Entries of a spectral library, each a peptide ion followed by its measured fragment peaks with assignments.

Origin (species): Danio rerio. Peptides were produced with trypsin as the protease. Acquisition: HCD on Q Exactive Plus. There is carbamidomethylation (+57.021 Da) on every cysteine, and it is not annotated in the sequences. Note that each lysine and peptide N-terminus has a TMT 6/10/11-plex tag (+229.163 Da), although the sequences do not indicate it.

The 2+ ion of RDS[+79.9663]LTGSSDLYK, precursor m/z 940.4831
104.50	1	?
104.55	2	?
230.17	8	whole tag
248.18	1	?
344.25	2	?
376.27	6	y_1
386.27	3	b_1
464.32	1	?
501.30	6	b_2
512.85	2	?
539.34	2	y_2
548.37	1	?
570.32	5	b_3-H3PO4
652.42	7	y_3
683.40	2	b_4-H3PO4
767.45	1	y_4
869.48	1	?
873.48	1	?
873.98	2	?
877.49	2	?
877.99	2	?
882.48	8	?
882.98	15	?
890.99	11	?
891.49	67	parent-H3PO4^2
891.99	100	parent-H3PO4^2 13C
900.49	8	?
922.97	1	?
931.47	3	parent-H2O^2
931.97	5	parent-H2O^2 13C
998.53	2	y_7
1099.58	2	y_8
1130.56	4	b_9-H3PO4
1212.66	2	y_9
1228.54	1	b_9
1281.69	2	y_10-H3PO4
1379.67	1	y_10
1624.85	2	?
1625.85	2	?
1654.85	1	?
Conf.: confident